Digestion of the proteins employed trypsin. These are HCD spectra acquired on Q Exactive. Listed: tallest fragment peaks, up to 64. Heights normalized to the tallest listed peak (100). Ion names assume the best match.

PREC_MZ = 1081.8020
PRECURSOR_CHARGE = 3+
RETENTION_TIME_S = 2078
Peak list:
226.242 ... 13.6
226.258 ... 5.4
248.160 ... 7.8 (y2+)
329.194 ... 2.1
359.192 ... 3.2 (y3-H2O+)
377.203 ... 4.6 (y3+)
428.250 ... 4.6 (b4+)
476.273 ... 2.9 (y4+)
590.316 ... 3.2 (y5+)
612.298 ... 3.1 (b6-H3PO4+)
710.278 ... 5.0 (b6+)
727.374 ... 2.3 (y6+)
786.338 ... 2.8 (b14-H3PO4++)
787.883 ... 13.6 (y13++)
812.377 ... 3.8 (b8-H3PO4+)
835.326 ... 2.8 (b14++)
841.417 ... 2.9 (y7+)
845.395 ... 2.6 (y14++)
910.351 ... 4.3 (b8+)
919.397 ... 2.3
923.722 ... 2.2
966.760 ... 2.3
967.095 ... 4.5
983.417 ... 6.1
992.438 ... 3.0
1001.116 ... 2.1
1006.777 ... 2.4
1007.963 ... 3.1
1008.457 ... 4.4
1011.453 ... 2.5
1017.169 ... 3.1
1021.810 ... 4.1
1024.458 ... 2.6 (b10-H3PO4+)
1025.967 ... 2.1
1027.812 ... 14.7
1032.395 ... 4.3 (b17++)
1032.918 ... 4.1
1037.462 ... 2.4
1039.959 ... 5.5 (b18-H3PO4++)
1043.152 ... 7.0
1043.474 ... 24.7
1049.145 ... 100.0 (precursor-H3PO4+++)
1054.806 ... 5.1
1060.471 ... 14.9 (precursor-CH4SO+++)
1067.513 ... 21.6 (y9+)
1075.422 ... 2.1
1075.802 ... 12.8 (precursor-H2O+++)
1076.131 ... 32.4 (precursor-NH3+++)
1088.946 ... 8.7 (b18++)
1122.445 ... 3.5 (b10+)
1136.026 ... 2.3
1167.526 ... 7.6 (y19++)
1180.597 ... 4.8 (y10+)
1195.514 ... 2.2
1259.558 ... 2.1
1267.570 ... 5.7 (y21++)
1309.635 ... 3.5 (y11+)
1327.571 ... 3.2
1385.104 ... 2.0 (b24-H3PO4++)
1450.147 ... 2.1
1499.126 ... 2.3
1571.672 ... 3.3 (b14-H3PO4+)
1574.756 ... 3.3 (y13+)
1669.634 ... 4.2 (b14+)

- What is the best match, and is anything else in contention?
  LGKES[+79.9663]DAEPDRM[+15.9949]EDHQELPENHNVETK
Confidence in the match: 99%

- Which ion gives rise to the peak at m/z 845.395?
  It is y14++ at m/z 845.395: the last 14 residues (DHQELPENHNVETK), charge 2+.

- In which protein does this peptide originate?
  Sister chromatid cohesion protein PDS5 homolog E (PDS5E, Q9S9P0), residues 764 to 790; the same sequence is also encoded elsewhere (other genes: 2).

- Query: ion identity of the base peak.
  m/z 1049.145 is identified as precursor-H3PO4+++, representing the whole peptide after loss of phosphoric acid.

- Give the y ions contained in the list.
  y2, y3, y4, y5, y6, y7, y9, y10, y11, y13, y14, y19 and y21.